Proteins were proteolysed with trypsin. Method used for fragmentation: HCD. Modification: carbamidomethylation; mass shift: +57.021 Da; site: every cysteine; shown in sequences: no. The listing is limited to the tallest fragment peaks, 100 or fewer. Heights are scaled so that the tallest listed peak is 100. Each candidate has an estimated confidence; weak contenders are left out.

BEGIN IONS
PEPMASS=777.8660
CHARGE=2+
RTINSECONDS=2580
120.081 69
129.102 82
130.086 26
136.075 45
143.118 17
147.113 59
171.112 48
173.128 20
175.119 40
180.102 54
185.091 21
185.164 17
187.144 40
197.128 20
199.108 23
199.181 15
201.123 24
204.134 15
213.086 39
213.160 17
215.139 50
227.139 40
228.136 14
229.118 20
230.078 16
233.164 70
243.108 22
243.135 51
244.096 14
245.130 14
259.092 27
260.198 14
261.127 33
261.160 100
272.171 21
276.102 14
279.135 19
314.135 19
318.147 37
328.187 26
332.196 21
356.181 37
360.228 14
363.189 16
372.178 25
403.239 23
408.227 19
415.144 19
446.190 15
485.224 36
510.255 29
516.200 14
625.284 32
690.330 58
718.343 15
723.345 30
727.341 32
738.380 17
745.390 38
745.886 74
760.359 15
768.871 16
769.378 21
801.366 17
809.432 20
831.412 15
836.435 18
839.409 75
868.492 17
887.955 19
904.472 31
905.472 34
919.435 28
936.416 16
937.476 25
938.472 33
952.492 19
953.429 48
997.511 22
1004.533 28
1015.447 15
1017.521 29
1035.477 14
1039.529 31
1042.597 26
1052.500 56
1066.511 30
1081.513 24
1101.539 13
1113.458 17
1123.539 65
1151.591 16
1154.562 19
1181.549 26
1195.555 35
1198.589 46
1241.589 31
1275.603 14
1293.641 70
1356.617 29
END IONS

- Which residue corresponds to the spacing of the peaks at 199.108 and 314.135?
  The distance between the peaks is 115.027, which fits the residue mass of aspartate (D), 115.027.

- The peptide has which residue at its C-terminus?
  Lysine, K.

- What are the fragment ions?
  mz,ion
147.113,y1
363.189,y3
510.255,y4
625.284,y5
839.409,y7
952.492,y8
1039.529,y9
1154.562,y10
1241.589,y11
1356.617,y12
727.341,y13++
199.108,b2
314.135,b3
516.200,b5
129.102,y1-H2O
130.086,y1-NH3
718.343,y13-H2O++
171.112,a2
415.144,internal PDSD
120.081,immonium F

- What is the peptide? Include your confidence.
  TPDSDSITIDFTDK (confidence 99%)

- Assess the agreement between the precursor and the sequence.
  The error is +5.0 ppm relative to the theoretical m/z of 777.8621.

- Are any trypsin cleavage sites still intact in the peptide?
  It has none.

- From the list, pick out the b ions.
  b2, b3 and b5.

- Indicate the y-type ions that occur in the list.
  y1, y3, y4, y5, y7, y8, y9, y10, y11, y12 and y13.